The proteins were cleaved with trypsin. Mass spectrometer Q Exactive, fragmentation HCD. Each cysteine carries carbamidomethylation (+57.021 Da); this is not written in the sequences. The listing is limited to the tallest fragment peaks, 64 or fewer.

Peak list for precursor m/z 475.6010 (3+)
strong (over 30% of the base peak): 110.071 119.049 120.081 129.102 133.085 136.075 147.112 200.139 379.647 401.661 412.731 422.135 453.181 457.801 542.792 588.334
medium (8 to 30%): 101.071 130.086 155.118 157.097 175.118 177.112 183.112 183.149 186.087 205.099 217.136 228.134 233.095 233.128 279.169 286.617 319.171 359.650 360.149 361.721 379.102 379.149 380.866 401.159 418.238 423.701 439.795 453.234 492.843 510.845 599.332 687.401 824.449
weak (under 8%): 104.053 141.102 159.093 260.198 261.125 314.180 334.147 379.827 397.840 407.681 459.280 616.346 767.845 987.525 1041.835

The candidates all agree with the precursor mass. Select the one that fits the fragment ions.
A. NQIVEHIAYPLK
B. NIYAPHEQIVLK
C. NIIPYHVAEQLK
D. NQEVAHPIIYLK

Option: C; peptide: NIIPYHVAEQLK.

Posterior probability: 99%
Peaks accounted for: {"200.139": "a2", "412.731": "y7++", "129.102": "y1-H2O", "542.792": "y9++", "110.071": "immonium H", "588.334": "y5", "136.075": "immonium Y", "147.112": "y1", "687.401": "y6", "130.086": "y1-NH3", "824.449": "y7", "228.134": "b2", "599.332": "y10++", "101.071": "immonium Q", "987.525": "y8", "260.198": "y2"}